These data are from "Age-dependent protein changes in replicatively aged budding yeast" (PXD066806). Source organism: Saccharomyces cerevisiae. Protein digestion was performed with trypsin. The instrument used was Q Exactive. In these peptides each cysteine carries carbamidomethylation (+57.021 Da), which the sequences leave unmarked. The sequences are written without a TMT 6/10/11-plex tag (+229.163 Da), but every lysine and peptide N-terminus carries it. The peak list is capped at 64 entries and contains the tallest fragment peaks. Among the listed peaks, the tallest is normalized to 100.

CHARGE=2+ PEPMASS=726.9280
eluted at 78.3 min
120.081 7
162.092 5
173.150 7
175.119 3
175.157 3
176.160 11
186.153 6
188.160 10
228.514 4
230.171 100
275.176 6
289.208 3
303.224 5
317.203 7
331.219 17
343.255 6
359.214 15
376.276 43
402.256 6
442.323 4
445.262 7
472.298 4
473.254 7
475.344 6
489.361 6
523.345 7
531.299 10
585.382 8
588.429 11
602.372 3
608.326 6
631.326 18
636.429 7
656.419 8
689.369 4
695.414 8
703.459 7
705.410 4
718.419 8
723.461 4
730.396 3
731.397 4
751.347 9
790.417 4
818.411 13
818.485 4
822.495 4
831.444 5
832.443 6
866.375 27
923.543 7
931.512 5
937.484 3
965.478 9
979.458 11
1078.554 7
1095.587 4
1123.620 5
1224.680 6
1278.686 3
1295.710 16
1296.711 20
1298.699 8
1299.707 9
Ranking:
  SQADVTVFK	almost certain, 99%
Monoisotopic mass: 1451.8390 Da
Error: +1.7 ppm
Explained intensity: 35%
Species: Saccharomyces cerevisiae
Specificity: one end was not made by the enzyme
Matched peaks: 376.276 y1, 523.345 y2, 723.461 y4, 317.203 b1, 445.262 b2, 631.326 b4, 730.396 b5, 831.444 b6, 289.208 a1, 718.419 parent-NH3^2+, 120.081 imm F, 230.171 intact tag